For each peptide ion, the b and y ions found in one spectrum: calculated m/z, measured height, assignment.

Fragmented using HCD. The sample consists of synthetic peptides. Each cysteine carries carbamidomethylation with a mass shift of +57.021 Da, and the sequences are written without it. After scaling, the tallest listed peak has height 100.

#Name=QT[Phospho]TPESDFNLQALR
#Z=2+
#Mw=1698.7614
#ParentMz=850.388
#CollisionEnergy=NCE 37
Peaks
175.119 [23] y1
288.203 [11] y2
310.080 [8] b2
359.240 [19] y3
487.299 [23] y4
600.383 [14] y5
645.328 [9] y11^2
714.426 [22] y6
861.494 [59] y7
976.521 [31] y8
1063.553 [83] y9
1192.596 [30] y10
1289.648 [100] y11
1390.696 [8] y12

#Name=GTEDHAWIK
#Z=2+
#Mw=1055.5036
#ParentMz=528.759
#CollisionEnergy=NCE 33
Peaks
147.113 [100] y1
159.076 [31] b2
260.197 [40] y2
288.119 [1] b3
327.690 [11] y5^2
385.203 [8] y6^2
399.164 [4] b7^2
403.146 [3] b4
446.276 [32] y3
449.725 [15] y7^2
500.248 [28] y8^2
517.313 [36] y4
540.205 [21] b5
611.242 [67] b6
654.372 [35] y5
769.399 [31] y6
797.321 [70] b7
898.442 [43] y7
910.405 [23] b8

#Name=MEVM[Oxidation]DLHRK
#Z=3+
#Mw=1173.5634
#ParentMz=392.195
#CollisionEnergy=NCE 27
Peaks
147.113 [32] y1
220.640 [9] y3^2
261.090 [23] b2
277.182 [45] y4^2
303.214 [18] y2
334.696 [6] y5^2
408.213 [51] y6^2
440.273 [43] y3
457.747 [100] y7^2
522.269 [97] y8^2
553.357 [23] y4
622.221 [5] b5
668.384 [43] y5
815.419 [22] y6

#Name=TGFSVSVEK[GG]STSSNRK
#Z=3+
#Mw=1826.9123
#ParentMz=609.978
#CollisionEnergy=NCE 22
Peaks
147.113 [2] y1
159.076 [12] b2
306.145 [12] b3
393.177 [6] b4
492.245 [3] b5
511.273 [3] y8^2
575.794 [4] y9^2
625.328 [9] y10^2
668.844 [61] y11^2
718.379 [32] y12^2
761.895 [100] y13^2
779.401 [3] y7
835.429 [47] y14^2
863.940 [18] y15^2

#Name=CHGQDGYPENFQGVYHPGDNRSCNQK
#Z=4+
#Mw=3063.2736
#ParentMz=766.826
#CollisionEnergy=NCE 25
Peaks
298.097 [11] b2
453.714 [16] y7^2
458.174 [9] b8^2
544.583 [9] y14^3
579.717 [11] b10^2
588.265 [14] y10^2
598.204 [5] b5
636.292 [9] y16^3
653.251 [14] b11^2
655.225 [16] b6
656.794 [18] y11^2
674.306 [9] y17^3
738.326 [25] y12^2
749.671 [77] y19^3
758.308 [14] b20^3
787.860 [7] y13^2
816.371 [100] y14^2
818.289 [79] b7
880.400 [42] y15^2
953.934 [25] y16^2
973.397 [7] b25^3
1010.956 [33] y17^2
1044.384 [7] b9
1075.477 [9] y18^2
1079.937 [7] b19^2
1124.003 [28] y19^2
1158.427 [9] b10
1175.522 [11] y10

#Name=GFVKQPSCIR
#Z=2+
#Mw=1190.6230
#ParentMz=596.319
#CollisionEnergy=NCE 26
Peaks
175.119 [4] y1
205.097 [11] b2
304.166 [11] b3
432.261 [9] b4
444.740 [25] y7^2
494.274 [14] y8^2
535.266 [1] y4
560.319 [32] b5
567.808 [3] y9^2
632.318 [100] y5
760.377 [52] y6
888.472 [21] y7
987.540 [3] y8

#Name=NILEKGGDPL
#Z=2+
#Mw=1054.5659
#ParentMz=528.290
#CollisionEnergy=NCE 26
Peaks
228.134 [42] b2
229.155 [24] y2
341.218 [8] b3
344.182 [1] y3
414.727 [3] y8^2
458.225 [1] y5
462.743 [2] b9^2
470.261 [2] b4
471.269 [2] y9^2
586.320 [8] y6
715.362 [25] y7
827.426 [15] b8
828.446 [100] y8

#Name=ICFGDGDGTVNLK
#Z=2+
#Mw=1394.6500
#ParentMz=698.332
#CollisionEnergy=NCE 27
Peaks
147.113 [6] y1
260.197 [6] y2
274.122 [100] b2
374.240 [15] y3
421.190 [8] b3
473.308 [6] y4
478.212 [2] b4
561.775 [8] y11^2
574.356 [2] y5
593.239 [4] b5
631.377 [19] y6
641.790 [40] y12^2
650.260 [1] b6
746.404 [6] y7
765.287 [2] b7
803.426 [24] y8
918.453 [14] y9
975.474 [55] y10
1122.543 [96] y11
1136.468 [1] b11
1282.573 [7] y12

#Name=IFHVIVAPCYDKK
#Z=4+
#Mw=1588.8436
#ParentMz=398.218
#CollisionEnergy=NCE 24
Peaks
138.108 [5] y2^2
147.113 [7] y1
249.147 [1] b4^2
270.799 [1] y6^3
275.208 [24] y2
277.153 [2] y4^2
305.689 [2] b5^2
357.168 [1] y5^2
390.235 [6] y3
390.742 [2] b7^2
398.219 [54] b3
405.694 [100] y6^2
441.213 [23] y7^2
443.904 [14] y11^3
490.747 [14] y8^2
492.927 [70] y12^3
497.287 [38] b4
547.289 [9] y9^2
553.298 [18] y4
596.823 [14] y10^2
610.371 [10] b5
665.353 [3] y11^2
709.440 [6] b6
713.329 [16] y5
780.477 [7] b7
810.381 [51] y6
881.419 [10] y7
980.487 [6] y8

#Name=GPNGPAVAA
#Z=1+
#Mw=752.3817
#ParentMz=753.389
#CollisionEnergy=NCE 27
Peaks
155.081 [2] b2
260.160 [4] y3
269.124 [5] b3
326.146 [8] b4
423.199 [3] b5
428.250 [33] y5
485.272 [25] y6
494.236 [31] b6
593.304 [100] b7
599.315 [6] y7
664.341 [46] b8
696.367 [5] y8

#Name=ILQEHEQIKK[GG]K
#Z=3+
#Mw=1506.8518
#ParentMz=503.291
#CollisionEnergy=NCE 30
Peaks
147.113 [3] y1
227.175 [14] b2
355.234 [2] b3
389.251 [7] y2
444.269 [2] y6^2
484.277 [3] b4
512.799 [23] y7^2
517.346 [7] y3
577.320 [25] y8^2
630.430 [4] y4
641.349 [66] y9^2
697.891 [100] y10^2
758.488 [4] y5
878.437 [3] b7
887.531 [5] y6
1024.590 [4] y7
1153.632 [1] y8

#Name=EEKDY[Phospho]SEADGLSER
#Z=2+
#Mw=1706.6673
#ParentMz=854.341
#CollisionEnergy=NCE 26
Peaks
175.119 [6] y1
391.194 [29] y3
502.214 [7] b4
561.299 [76] y5
676.326 [24] y6
725.298 [100] y12^2
747.363 [26] y7
789.820 [30] y13^2
876.406 [8] y8
963.438 [23] y9
1147.383 [7] b9
1206.467 [18] y10
1321.494 [42] y11

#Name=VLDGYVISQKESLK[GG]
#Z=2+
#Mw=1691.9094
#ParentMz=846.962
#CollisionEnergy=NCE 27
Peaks
213.160 [12] b2
261.156 [38] y1
328.187 [8] b3
374.240 [11] y2
461.272 [7] y3
548.271 [24] b5
647.340 [18] b6
683.372 [7] y11^2
718.409 [10] y5
740.886 [16] y12^2
760.424 [10] b7
847.456 [100] b8
933.500 [66] y7
1046.584 [67] y8
1145.652 [37] y9
1232.652 [8] b11
1308.716 [6] y10
1319.684 [9] b12
1365.737 [10] y11
1432.768 [18] b13
1480.764 [15] y12

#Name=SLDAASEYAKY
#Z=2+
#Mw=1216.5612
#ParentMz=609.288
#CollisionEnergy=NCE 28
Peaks
182.081 [8] y1
201.123 [39] b2
310.176 [19] y2
316.150 [36] b3
381.213 [9] y3
387.187 [10] b4
458.225 [4] b5
544.277 [8] y4
673.319 [5] y5
760.351 [31] y6
831.388 [33] y7
837.362 [2] b8
902.425 [31] y8
908.400 [1] b9
1017.452 [100] y9
1036.495 [1] b10